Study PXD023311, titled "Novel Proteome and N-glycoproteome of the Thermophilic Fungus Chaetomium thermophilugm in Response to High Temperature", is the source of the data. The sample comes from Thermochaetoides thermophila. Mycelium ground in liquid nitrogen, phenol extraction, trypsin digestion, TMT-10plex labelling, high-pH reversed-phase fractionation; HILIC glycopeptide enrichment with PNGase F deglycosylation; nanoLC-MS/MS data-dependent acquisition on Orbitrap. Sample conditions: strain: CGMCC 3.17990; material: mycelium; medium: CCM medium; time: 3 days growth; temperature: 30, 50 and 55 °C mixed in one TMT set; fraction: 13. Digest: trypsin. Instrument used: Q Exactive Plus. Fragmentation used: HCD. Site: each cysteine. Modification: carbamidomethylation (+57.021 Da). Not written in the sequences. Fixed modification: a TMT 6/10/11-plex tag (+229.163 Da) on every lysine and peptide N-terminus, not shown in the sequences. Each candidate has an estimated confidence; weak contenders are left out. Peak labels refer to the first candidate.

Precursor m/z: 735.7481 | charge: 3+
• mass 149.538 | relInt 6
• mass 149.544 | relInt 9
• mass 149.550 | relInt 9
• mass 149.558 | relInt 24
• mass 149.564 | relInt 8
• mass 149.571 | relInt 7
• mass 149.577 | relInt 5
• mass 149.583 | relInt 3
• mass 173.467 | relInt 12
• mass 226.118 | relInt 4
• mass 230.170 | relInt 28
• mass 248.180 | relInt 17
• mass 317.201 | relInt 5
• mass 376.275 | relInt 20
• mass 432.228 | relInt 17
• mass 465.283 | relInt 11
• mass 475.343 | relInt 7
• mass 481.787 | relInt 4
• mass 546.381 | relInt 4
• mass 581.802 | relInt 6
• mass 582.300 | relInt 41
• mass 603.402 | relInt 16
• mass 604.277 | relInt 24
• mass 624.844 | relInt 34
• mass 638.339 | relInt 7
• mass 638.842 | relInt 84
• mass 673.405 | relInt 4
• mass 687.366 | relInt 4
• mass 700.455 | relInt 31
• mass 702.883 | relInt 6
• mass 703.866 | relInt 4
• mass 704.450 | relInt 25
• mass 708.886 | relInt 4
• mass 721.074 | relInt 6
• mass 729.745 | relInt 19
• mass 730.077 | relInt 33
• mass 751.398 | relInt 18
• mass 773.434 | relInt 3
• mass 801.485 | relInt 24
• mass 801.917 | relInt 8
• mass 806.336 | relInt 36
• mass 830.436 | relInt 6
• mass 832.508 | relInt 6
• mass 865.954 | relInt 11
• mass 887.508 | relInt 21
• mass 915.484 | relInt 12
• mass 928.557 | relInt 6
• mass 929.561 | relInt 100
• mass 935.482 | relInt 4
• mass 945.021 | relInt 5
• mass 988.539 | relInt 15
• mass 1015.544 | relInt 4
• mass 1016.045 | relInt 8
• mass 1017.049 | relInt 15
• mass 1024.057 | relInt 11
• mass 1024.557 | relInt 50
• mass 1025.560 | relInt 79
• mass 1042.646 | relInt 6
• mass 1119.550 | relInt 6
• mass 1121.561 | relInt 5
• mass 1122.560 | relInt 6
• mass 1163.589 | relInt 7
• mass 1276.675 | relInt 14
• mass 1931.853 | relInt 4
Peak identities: 376.275 [y1 +K] | 475.343 [y2 +V] | 546.381 [y3 +A] | 603.402 [y4 +G] | 704.450 [y5 +T] | 832.508 [y6 +Q] | 929.561 [y7 +P] | 465.283 [y7++] | 1042.646 [y8 +I] | 700.455 [y9++ +K] | 801.485 [y11++ +SD] | 887.508 [y13++ +GD] | 945.021 [y14++ +D] | 317.201 [b1 +S] | 432.228 [b2 +D] | 604.277 [b4 +GD] | 806.336 [b6 +SD] | 1163.589 [b7 +K] | 582.300 [b7++] | 1276.675 [b8 +I] | 638.842 [b8++] | 687.366 [b9++ +P] | 751.398 [b10++ +Q] | 801.917 [b11++ +T] | 830.436 [b12++ +G] | 865.954 [b13++ +A] | 915.484 [b14++ +V] | 729.745 [precursor-H2O+++] | 730.077 [precursor-NH3+++] | 226.118 [internal PQ] | 673.405 [internal SDKI] | 230.170 [intact tag]
Candidate peptides:
  SDGDSDKIPQTGAVK	99%
Modified residues: only the fixed ones | Matched intensity: 63% | Protein: Choline kinase-like protein (CTHT_0014200, G0S1N1) | Neutral mass: 2204.222 Da | Order taken from the database: G3-D4, S5-D6